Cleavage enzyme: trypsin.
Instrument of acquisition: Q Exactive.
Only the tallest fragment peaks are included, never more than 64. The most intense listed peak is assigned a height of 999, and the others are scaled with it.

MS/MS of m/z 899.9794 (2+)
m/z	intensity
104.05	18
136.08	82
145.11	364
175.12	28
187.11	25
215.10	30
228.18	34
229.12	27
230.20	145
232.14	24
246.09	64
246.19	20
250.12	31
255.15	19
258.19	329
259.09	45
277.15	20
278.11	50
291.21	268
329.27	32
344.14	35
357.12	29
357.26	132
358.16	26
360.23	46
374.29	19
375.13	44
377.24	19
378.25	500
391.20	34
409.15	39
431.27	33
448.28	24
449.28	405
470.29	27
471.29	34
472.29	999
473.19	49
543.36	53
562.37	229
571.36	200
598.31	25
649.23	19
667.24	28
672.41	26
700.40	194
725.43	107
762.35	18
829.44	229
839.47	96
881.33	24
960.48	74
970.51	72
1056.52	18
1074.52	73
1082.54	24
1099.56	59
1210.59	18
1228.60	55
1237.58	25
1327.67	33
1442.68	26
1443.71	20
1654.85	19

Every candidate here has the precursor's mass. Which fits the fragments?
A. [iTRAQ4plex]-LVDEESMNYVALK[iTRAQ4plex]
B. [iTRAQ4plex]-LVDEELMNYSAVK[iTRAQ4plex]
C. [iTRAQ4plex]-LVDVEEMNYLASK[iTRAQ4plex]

Answer: C, [iTRAQ4plex]-LVDVEEMNYLASK[iTRAQ4plex].

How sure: 99%
Identified fragments: 104.05 [imm M] | 136.08 [imm Y] | 145.11 [whole tag] | 187.11 [internal VD-CO] | 215.10 [internal VD] | 229.12 [internal VE] | 230.20 [a1] | 246.09 [internal MN] | 250.12 [internal NY-CO] | 258.19 [b1] | 259.09 [internal EE] | 277.15 [internal YL] | 278.11 [internal NY] | 291.21 [y1] | 329.27 [a2] | 344.14 [internal DVE] | 357.12 [internal EMN-H2O] | 357.26 [b2] | 358.16 [internal VEE] | 360.23 [y2-H2O] | 375.13 [internal EMN] | 378.25 [y2] | 391.20 [internal NYL] | 409.15 [internal MNY] | 431.27 [y3-H2O] | 449.28 [y3] | 472.29 [b3] | 473.19 [internal DVEE] | 543.36 [a4] | 562.37 [y4] | 571.36 [b4] | 672.41 [a5] | 700.40 [b5] | 725.43 [y5] | 829.44 [b6] | 839.47 [y6] | 960.48 [b7] | 970.51 [y7] | 1056.52 [b8-H2O] | 1074.52 [b8] | 1099.56 [y8] | 1210.59 [y9-H2O] | 1228.60 [y9] | 1237.58 [b9] | 1327.67 [y10] | 1442.68 [y11]